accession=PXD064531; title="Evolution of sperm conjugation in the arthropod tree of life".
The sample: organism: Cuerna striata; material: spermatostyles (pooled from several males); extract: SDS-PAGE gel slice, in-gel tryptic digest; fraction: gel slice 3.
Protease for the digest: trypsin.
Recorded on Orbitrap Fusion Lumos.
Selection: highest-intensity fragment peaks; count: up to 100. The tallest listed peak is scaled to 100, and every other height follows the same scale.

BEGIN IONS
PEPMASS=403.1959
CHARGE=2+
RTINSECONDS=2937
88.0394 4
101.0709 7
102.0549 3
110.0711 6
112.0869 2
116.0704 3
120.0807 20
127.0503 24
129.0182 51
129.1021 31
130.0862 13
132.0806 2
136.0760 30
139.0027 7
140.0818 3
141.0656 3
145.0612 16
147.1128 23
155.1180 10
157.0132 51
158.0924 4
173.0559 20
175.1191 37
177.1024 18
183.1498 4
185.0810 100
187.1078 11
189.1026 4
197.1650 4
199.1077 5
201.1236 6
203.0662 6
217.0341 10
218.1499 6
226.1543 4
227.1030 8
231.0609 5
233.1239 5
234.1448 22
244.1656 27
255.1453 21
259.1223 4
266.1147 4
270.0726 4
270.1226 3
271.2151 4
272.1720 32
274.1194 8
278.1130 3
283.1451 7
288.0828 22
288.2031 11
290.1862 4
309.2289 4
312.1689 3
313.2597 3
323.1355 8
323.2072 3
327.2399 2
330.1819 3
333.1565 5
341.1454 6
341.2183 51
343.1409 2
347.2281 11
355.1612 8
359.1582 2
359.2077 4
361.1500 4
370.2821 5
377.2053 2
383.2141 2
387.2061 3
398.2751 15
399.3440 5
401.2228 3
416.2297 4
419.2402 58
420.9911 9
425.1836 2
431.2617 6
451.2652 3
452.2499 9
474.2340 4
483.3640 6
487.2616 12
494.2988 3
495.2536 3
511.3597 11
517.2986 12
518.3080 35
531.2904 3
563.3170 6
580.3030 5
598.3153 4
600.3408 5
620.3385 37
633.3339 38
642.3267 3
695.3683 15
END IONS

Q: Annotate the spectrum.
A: 175.1191 is y1 +R, 272.1720 is y2 +P, 419.2402 is y3 +F, 518.3080 is y4 +V, 633.3339 is y5 +D, 173.0559 is b2 +GD, 288.0828 is b3 +D, 158.0924 is y1-NH3, 255.1453 is y2-NH3, 270.0726 is b3-H2O, 145.0612 is a2, 88.0394 is Imm-D, 112.0869 is Imm-R-NH3, 120.0807 is Imm-F

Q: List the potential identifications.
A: GDDVFPR (confidence 99%)
Probable co-eluting peptide: KVVALPEQPPK (3+, m/z 402.58): 147.1128 is y1, 244.1656 is y2, 327.2399 is b3, 341.2183 is y3, 398.2751 is b4, 511.3597 is b5, 695.3683 is y6